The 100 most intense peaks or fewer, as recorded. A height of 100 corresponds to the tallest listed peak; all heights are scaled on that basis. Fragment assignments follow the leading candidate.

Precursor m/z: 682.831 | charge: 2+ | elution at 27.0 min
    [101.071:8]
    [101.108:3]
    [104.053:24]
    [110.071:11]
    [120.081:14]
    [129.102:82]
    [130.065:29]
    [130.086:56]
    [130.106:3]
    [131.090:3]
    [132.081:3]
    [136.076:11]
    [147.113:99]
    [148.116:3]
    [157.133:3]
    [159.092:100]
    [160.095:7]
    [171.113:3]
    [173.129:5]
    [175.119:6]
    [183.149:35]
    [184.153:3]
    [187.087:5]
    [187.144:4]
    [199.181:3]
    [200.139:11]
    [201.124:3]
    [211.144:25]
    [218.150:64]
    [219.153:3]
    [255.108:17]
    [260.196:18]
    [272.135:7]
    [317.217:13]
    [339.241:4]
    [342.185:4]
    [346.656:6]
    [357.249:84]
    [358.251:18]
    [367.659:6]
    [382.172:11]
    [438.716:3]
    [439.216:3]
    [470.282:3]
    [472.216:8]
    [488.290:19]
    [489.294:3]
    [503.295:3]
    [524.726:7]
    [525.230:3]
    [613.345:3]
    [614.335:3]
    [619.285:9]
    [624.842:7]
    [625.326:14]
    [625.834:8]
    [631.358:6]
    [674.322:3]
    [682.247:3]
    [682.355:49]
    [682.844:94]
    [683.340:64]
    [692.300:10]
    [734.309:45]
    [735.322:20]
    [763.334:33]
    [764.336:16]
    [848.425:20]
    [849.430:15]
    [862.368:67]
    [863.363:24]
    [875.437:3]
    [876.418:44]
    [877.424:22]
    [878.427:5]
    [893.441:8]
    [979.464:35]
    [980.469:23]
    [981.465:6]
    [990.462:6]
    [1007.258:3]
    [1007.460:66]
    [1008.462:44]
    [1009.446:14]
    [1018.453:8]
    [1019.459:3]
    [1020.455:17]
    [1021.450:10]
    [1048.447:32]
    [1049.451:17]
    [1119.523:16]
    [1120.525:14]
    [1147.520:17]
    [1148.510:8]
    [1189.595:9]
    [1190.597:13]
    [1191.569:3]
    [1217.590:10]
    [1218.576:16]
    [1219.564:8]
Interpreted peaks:
147.113  y1
218.150  y2
317.217  y3
503.295  y4
631.358  y5
893.441  y7
625.326  y10²⁺
272.135  b2
472.216  b4
619.285  b5
734.309  b6
367.659  b6²⁺
862.368  b7
1048.447  b8
524.726  b8²⁺
1147.520  b9
129.102  y1-H2O
130.086  y1-NH3
200.139  y2-H2O
201.124  y2-NH3
614.335  y5-NH3
875.437  y7-H2O
876.418  y7-NH3
438.716  y7-NH3²⁺
255.108  b2-NH3
1020.455  a8
1119.523  a9
674.322  parent-NH3²⁺
171.113  int(VA)
101.071  immonium Q
101.108  immonium K
120.081  immonium F
159.092  immonium W
130.106  y1-H2O+i
131.090  y1-NH3+i
148.116  y1+i
160.095  immonium W+i
219.153  y2+i
439.216  y7-NH3²⁺+i
525.230  b8²⁺+i
877.424  y7-NH3+i
878.427  y7-NH3+2i
1021.450  a8+i
1049.451  b8+i
1120.525  a9+i
Rank 1: DRAEFDQWVAK
Assignment confidence: 0.99
Modified residues: none
Chemical formula: C61H89N17O19
Bonds covered: 9 of 10
Protein: Ubiquinol oxidase subunit 2 (A6E75_06650, A0A2T9Q8H7)
Location: 227-237
Organism: Salmonella enterica
Neutral mass: 1363.647 Da
Stretches of unproven order: A3-E4
Probably mixed in: DREYQAIMPLK [z=2] - y2 260.196, y3 357.249, y4 488.290, b5 692.300, b6 763.334, b8 1007.460, b10 1217.590

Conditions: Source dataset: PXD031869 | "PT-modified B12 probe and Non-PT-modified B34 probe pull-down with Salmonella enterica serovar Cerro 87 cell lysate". Sample: Salmonella enterica subsp. enterica serovar Cerro. Pull-down of proteins from Salmonella enterica serovar Cerro 87 lysate using biotinylated DNA probes with or without phosphorothioate (PT) modification. The design compares proteins bound to the PT-modified probe (B12) with those bound to the non-PT probe (B34), which has the same sequence. Conditions of this sample: strain: Cerro 87; material: cell lysate pull-down; medium: LB; treatment: PT-modified DNA probe B12 pull-down. Protease used: trypsin. Spectra were acquired on Q Exactive.